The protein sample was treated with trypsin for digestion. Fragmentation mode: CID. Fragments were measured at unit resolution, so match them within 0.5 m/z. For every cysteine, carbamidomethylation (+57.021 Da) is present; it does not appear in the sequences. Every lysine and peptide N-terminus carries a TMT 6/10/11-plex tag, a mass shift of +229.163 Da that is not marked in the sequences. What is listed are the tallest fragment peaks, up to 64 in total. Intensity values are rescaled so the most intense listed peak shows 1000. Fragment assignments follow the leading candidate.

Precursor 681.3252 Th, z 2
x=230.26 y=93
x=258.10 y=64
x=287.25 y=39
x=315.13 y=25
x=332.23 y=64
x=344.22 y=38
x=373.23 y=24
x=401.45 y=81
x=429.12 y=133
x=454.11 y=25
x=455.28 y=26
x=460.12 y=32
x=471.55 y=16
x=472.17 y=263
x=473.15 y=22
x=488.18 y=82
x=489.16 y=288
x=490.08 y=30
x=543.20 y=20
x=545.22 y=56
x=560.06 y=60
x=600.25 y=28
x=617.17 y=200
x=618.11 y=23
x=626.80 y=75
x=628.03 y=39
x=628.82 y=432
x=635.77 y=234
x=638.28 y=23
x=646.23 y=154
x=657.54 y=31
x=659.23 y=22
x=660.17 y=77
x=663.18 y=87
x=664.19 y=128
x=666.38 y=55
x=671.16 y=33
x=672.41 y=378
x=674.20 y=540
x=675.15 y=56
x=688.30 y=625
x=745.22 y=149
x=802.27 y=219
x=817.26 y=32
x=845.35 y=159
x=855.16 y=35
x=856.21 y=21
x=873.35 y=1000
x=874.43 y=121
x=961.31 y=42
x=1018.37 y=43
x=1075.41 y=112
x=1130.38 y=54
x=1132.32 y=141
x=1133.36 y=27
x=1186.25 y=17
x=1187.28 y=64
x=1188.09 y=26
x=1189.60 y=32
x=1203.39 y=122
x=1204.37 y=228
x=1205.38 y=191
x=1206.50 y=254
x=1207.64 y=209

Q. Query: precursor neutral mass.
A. Evaluating 2 × (m/z − 1.00728) gives 1360.636 Da.

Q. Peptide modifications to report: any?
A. None.

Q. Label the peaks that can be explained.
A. 287.25: b1; 344.22: b2; 373.23: a3; 460.12: a4; 472.17: y4-NH3 or y10-H2O^2; 488.18: b4; 489.16: y4; 490.08: y4 iso1; 543.20: y5-NH3; 545.22: b5; 560.06: y5; 600.25: y6-NH3; 617.17: y6; 618.11: y6 iso1; 646.23: a6; 671.16: y7-NH3; 672.41: p-H2O^2; 674.20: b6; 675.15: b6 iso1; 688.30: y7; 745.22: b7; 802.27: b8; 817.26: y8; 845.35: a9; 873.35: b9; 961.31: y10; 1018.37: y11; 1075.41: y12; 1130.38: b11

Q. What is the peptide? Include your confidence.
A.
- GGGSGEAGAPCGR (confident, 99%)

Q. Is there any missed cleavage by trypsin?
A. No.

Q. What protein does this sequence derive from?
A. Synaptotagmin-3 (Syt3, O35681), residues 287 to 299; it is shared, with other genes numbering 1.

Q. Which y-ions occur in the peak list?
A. y4, y5, y6, y7, y8, y10, y11 and y12.

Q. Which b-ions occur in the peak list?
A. b1, b2, b4, b5, b6, b7, b8, b9 and b11.